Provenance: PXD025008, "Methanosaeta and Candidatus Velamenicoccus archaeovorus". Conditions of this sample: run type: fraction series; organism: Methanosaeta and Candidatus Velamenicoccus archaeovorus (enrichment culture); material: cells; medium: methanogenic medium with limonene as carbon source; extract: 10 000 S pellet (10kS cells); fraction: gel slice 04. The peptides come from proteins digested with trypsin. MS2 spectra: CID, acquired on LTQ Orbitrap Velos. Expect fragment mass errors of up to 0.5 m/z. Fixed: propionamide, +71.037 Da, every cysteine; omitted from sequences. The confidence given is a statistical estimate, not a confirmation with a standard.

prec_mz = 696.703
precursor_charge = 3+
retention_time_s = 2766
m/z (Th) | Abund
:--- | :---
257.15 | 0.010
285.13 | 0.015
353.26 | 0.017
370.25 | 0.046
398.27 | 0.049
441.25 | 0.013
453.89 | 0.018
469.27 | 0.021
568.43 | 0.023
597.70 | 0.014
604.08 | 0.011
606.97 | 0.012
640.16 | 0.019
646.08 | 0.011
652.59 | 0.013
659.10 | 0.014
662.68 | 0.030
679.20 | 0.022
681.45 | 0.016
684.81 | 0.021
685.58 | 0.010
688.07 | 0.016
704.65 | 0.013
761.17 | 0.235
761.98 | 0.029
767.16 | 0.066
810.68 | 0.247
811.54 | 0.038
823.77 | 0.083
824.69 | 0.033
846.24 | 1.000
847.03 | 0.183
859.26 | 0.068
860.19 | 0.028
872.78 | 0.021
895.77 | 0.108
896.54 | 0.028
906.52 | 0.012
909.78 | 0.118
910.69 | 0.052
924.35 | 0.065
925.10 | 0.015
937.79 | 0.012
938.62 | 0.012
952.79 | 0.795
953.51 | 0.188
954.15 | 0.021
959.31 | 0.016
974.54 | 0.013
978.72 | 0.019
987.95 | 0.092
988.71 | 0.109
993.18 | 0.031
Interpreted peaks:
* 761.17 = y14(2+)
* 810.68 = y15(2+) +V
* 846.24 = y16(2+) +A
* 895.77 = y17(2+) +V
* 952.79 = y19(2+) +GG
* 987.95 = y20(2+) +A
* 398.27 = b5
* 469.27 = b6 +A
* 568.43 = b7 +V
* 662.68 = b15(2+)
* 370.25 = a5
Proposed sequence: LAGGVAVINVGAATETEMKEK [high]
Calculated mass: 2087.0933 Da | Explained intensity: 63% | Neutral mass: 2087.087 Da | Order not shown by the fragments: I8-E15, T16-K21